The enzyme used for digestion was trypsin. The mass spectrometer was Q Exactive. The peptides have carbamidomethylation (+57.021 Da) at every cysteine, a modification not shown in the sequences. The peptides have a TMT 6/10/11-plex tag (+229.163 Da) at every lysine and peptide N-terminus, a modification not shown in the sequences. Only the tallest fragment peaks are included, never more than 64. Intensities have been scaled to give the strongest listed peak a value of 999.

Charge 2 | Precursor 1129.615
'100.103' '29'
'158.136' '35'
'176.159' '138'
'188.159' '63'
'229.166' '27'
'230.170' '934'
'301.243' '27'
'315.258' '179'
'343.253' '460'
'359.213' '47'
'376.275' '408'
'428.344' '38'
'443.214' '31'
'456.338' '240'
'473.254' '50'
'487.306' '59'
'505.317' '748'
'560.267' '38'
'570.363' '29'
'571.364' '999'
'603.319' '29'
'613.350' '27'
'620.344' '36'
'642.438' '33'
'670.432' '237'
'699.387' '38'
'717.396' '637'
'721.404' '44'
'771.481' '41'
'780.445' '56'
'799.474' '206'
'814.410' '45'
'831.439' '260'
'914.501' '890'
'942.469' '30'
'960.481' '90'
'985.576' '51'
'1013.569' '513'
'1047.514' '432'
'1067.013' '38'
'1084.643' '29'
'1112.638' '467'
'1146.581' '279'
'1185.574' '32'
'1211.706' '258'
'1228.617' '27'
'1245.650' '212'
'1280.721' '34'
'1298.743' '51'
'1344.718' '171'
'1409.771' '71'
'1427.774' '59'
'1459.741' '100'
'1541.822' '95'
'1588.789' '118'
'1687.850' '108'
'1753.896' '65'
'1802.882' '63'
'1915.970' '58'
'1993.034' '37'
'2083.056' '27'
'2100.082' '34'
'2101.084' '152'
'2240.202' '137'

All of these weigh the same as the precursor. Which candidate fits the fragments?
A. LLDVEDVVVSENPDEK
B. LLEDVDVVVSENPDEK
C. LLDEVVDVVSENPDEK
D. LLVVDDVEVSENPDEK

Answer: A
b and y ion matches: 28 for A, 24 for B, 24 for C and 18 for D.

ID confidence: secure
Assignments: 571.364 [b3], 230.170 [tag ion], 914.501 [b6], 505.317 [y2], 717.396 [y4], 1013.569 [b7], 1112.638 [b8], 343.253 [b1], 1047.514 [y7], 376.275 [y1], 1146.581 [y8], 831.439 [y5], 1211.706 [b9], 456.338 [b2], 670.432 [b4], 1245.650 [y9], 799.474 [b5], 315.258 [a1], 1344.718 [y10], 1588.789 [y12], 1687.850 [y13], 1459.741 [y11], 1541.822 [b12], 960.481 [y6], 1409.771 [b11-H2O], 1753.896 [b14], 1802.882 [y14], 487.306 [y2-H2O], 1427.774 [b11], 1915.970 [y15], 985.576 [a7], 1298.743 [b10], 814.410 [y5-NH3], 771.481 [a5], 428.344 [a2], 699.387 [y4-H2O], 620.344 [y3], 1280.721 [b10-H2O], 642.438 [a4], 443.214 [int VEDV], 942.469 [y6-H2O], 1084.643 [a8], 603.319 [y3-NH3], 1228.617 [y9-NH3]